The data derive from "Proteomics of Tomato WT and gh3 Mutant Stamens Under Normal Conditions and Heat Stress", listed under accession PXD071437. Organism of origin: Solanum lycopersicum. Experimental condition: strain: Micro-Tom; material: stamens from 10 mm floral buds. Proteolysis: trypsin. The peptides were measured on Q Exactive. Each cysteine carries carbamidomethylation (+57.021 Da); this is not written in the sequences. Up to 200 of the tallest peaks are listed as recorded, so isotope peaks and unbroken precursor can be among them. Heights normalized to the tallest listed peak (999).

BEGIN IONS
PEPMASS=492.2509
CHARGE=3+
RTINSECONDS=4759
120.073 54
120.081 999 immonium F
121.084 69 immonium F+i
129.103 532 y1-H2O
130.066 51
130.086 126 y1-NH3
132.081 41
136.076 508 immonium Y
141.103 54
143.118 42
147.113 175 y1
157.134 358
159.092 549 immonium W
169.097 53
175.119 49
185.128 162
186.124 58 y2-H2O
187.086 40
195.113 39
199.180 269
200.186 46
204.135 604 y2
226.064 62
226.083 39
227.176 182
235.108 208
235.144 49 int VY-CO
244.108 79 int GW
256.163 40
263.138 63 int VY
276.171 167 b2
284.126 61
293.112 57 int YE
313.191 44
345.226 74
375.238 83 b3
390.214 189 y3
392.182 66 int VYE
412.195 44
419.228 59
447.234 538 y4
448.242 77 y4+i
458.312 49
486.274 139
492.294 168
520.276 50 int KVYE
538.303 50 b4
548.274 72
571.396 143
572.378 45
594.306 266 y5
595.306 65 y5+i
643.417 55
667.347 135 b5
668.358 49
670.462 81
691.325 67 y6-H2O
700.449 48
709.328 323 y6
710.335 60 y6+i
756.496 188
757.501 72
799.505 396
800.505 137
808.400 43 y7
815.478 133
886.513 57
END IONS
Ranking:
  FKVYEVDFGWGK	99%
Mods: none
Formula: C73H99N15O18
Calculated monoisotopic mass: 1473.7293 Da
Precursor error: +1.1 ppm
Explained intensity: 61%
Cleavages seen: 10 of 11
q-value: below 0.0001
Residues whose order the peaks leave open: F1-K2